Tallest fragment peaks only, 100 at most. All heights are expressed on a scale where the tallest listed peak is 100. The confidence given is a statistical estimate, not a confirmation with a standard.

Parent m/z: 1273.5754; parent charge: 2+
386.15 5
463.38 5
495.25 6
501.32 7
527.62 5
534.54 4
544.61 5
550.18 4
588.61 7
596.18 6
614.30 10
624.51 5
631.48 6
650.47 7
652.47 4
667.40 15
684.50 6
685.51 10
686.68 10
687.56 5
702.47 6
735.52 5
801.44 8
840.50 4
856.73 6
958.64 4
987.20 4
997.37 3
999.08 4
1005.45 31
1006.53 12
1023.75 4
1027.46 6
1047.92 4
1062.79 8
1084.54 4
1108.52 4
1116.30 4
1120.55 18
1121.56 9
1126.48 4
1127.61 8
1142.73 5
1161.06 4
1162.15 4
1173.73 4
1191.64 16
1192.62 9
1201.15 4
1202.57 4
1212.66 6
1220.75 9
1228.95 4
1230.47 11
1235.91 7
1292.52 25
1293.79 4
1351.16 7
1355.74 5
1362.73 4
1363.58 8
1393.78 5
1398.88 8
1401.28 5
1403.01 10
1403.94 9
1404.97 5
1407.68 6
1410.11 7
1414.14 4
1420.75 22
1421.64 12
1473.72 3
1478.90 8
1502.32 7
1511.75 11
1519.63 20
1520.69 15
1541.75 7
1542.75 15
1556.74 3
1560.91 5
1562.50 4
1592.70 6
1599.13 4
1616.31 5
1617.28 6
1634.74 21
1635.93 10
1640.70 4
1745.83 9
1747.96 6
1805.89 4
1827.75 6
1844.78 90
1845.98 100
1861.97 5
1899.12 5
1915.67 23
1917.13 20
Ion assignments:
386.15  b5-H2O+
614.30  b7-NH3+
631.48  b7+
685.51  b8-NH3+
702.47  b8+
801.44  y6+
958.64  y17++
1005.45  y8+
1006.53  y8+ 13C
1027.46  b11+
1108.52  b12-H2O+
1120.55  y9+
1121.56  y9+ 13C
1126.48  b12+
1191.64  y10+
1192.62  y10+ 13C
1230.47  y23++
1292.52  y11+
1355.74  b14+
1420.75  y12+
1421.64  y12+ 13C
1519.63  y13+
1520.69  y13+ 13C
1541.75  b16+
1634.74  y14+
1635.93  y14+ 13C
1745.83  b18+
1747.96  y15+
1827.75  y16-NH3+
1844.78  y16+
1915.67  y17+
Interpretation: SGGDSNLAPLDVQTADGFDNAYYR (99%)
Molecular formula: C109H160N30O41
Precursor error: +0.2 ppm
Bond coverage: 12 of 23
Source protein: Peroxidase (LOC123151632, A0A3B6RLR1)
Protein positions: 229-252
Residues whose order the peaks leave open: G2-L7, G17-F18, D19-R24

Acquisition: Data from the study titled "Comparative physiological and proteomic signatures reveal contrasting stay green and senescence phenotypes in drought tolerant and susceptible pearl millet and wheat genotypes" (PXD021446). Species in the dataset: Triticum aestivum and [Pennisetum] glaucum subsp. monodii. SDS/phenol protein extraction, SDS-PAGE pre-fractionation, in-gel trypsin digestion; 1 µg peptides on EASY-Spray C18 50 cm column, 90 min gradient, nESI-MS/MS on LTQ Orbitrap Elite, top-20 CID data-dependent acquisition; NSAF label-free quantification. Recorded for this sample: extract: total protein, SDS-PAGE pre-fractionated, in-gel tryptic digest. The peptides come from proteins digested with trypsin. How were the spectra acquired? On LTQ Orbitrap Elite, using CID. MS2 resolution: low (0.5 m/z tolerance).